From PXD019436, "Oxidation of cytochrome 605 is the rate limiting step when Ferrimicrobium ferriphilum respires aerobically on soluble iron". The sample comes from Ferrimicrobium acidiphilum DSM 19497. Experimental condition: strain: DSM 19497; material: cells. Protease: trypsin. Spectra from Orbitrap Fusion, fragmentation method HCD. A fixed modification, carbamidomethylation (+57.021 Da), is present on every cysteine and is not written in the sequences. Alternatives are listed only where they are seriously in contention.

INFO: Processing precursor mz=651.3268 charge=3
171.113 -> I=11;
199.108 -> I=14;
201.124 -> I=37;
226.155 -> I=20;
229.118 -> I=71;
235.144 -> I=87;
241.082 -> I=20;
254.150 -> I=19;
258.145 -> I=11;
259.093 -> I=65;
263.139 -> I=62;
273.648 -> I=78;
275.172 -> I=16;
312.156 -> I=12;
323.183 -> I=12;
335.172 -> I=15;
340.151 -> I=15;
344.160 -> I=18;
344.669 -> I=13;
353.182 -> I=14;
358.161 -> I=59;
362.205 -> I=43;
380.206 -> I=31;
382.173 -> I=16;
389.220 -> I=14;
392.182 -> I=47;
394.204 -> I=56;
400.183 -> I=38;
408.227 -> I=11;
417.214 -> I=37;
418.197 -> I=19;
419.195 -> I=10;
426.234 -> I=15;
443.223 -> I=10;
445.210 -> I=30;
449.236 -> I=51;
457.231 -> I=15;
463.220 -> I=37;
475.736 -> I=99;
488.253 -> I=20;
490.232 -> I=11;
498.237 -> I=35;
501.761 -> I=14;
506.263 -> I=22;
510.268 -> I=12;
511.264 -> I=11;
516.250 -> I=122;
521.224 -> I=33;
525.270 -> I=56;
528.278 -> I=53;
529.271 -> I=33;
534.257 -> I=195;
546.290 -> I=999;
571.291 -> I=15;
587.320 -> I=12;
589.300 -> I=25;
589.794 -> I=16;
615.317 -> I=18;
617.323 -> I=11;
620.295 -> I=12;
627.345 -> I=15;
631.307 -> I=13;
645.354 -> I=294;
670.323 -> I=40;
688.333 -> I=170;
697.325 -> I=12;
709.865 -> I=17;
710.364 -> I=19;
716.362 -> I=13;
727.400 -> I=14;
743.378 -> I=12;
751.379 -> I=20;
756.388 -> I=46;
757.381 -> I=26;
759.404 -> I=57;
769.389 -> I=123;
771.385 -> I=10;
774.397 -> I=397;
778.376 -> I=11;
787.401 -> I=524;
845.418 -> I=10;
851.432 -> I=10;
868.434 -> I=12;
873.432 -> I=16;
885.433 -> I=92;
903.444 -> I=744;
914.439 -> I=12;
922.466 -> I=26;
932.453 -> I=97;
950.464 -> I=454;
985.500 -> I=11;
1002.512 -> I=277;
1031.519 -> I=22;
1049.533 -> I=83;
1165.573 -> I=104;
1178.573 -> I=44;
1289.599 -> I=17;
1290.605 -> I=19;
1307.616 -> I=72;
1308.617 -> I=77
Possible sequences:
  PTYTAPGVYVEEVPSSQK | 99%
Modifications: none | Monoisotopic mass: 1950.9575 Da | Mass error: +0.6 ppm | Matched intensity: 89% | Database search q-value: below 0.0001 | Precursor neutral mass: 1950.959 Da | Residues the ladder does not order: P1-T2, Y3-T4, Q17-K18
Marked peaks:
546.290  y5
903.444  y8
787.401  b8
950.464  b9
774.397  y7
645.354  y6
1002.512  y9
534.257  b5
688.333  b7
769.389  b8-H2O
516.250  b5-H2O
1165.573  y10
932.453  b9-H2O
885.433  y8-H2O
235.144  int. VY-CO
1049.533  b10
273.648  y5²⁺
1308.617  b12 isotope
1307.616  b12
229.118  int. VE
259.093  int. EE
263.139  int. VY
358.161  int. VEE
759.404  a8
528.278  y5-H2O
449.236  y4
392.182  int. YVE
756.388  y7-H2O
1178.573  b11
362.205  y3
670.323  b7-H2O
400.183  int. PSSQ
463.220  b4
417.214  int. PGVY
201.124  int. VE-CO
521.224  int. YVEE
445.210  b4-H2O
922.466  a9
757.381  y7-NH3
1031.519  b10-H2O
506.263  a5
241.082  int. EE-H2O
254.150  int. PGV
710.364  y13²⁺ isotope
1290.605  b12-H2O isotope
344.160  b3-H2O
709.865  y13²⁺
1289.599  b12-H2O
275.172  y2
340.151  int. VEE-H2O
457.231  int. VEEV
627.345  y6-H2O
199.108  b2
501.761  y9²⁺
631.307  b6
868.434  y16-H2O²⁺
323.183  y6²⁺
171.113  a2
258.145  y2-NH3
443.223  y8-H2O²⁺